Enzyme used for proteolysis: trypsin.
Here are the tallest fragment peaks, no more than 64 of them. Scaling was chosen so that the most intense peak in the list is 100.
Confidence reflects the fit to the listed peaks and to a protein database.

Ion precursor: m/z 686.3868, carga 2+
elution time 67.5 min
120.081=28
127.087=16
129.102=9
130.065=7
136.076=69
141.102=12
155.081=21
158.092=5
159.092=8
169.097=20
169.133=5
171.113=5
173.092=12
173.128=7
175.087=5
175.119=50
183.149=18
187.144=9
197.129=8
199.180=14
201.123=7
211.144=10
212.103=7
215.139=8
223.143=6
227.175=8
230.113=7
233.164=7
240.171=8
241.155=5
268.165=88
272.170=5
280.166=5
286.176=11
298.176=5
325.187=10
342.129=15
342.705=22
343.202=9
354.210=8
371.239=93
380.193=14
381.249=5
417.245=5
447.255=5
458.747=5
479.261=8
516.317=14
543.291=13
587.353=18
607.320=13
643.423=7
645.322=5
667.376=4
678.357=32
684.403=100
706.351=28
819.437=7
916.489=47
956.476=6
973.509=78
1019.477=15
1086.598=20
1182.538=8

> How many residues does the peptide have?
13 amino acid residues.

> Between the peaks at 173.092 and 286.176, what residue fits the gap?
The residue mass of leucine or isoleucine (L/I) is 113.084, which matches the gap of 113.084.

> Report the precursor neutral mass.
It comes to 1370.759 Da, via (m/z − 1.00728) × 2.

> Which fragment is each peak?
175.119: y1
371.239: y3
543.291: y5
706.351: y6
819.437: y7
916.489: y8
458.747: y8(2+)
973.509: y9
1086.598: y10
173.092: b2
286.176: b3
158.092: y1-NH3
354.210: y3-NH3
956.476: y9-NH3
155.081: b2-H2O
268.165: b3-H2O
381.249: b4-H2O
169.133: internal PV-CO
171.113: internal LG
183.149: internal PI-CO
187.144: internal TL-CO
197.129: internal PV
199.180: internal LL-CO
211.144: internal PI
215.139: internal TL
227.175: internal LL
136.076: Imm-Y

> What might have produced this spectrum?
ATLLGPIYGDPVR
Confidence in the match: 99%
Lower-ranked matches: none

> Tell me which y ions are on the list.
y1, y3, y5, y6, y7, y8, y9 and y10.